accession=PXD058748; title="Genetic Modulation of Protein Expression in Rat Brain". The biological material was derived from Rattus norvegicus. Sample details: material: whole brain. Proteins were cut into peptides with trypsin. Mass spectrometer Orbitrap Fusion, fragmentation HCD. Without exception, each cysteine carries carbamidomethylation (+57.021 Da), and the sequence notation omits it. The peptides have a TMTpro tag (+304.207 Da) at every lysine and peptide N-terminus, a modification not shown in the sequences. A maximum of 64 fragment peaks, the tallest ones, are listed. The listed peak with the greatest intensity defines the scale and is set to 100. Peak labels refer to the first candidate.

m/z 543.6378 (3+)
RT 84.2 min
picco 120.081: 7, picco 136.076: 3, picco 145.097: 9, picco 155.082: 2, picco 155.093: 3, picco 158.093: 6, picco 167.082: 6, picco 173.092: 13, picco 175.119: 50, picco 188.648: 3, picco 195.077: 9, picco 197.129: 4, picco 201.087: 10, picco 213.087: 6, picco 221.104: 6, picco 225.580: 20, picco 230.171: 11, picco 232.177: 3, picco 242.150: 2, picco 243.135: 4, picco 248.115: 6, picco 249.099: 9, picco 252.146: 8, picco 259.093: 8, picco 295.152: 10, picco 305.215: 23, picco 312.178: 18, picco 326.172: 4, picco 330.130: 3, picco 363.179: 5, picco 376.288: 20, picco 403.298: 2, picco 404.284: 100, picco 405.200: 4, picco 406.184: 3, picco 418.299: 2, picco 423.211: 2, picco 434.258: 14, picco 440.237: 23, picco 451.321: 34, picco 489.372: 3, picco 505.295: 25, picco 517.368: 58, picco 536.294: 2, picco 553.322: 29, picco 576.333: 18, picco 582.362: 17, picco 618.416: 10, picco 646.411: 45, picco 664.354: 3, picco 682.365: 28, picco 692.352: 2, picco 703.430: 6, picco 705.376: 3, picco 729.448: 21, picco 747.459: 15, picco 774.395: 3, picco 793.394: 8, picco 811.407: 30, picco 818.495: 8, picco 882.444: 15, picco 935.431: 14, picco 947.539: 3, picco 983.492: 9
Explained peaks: {"175.119": "y1 +R", "312.178": "y2 +H", "440.237": "y3 +Q", "553.322": "y4 +I", "682.365": "y5 +E", "811.407": "y6 +E", "882.444": "y7 +A", "983.492": "y8 +T", "404.284": "b1 +V", "517.368": "b2 +L", "646.411": "b3 +E", "747.459": "b4 +T", "818.495": "b5 +A", "947.539": "b6 +E", "158.093": "y1-17", "295.152": "y2-17", "423.211": "y3-17", "536.294": "y4-17", "664.354": "y5-18", "793.394": "y6-18", "729.448": "b4-18", "376.288": "a1", "489.372": "a2", "618.416": "a3", "145.097": "internal-TA-28", "155.082": "internal-TA-18", "173.092": "internal-TA", "201.087": "internal-AE", "242.150": "internal-IQ", "243.135": "internal-LE", "259.093": "internal-EE", "330.130": "internal-AEE", "305.215": "whole tag"}
Best candidate: VLETAEEIQHR (confidence 99%)
Theoretical neutral mass: 1627.8854 Da; Precursor error: +3.8 ppm; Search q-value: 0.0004; Protein: Spectrin alpha chain, erythrocytic 1 (Spta1, D4A678); Position in protein: 16-26; Protein's organism: Rattus norvegicus; Neutral mass: 1627.892 Da; Stretches of unproven order: none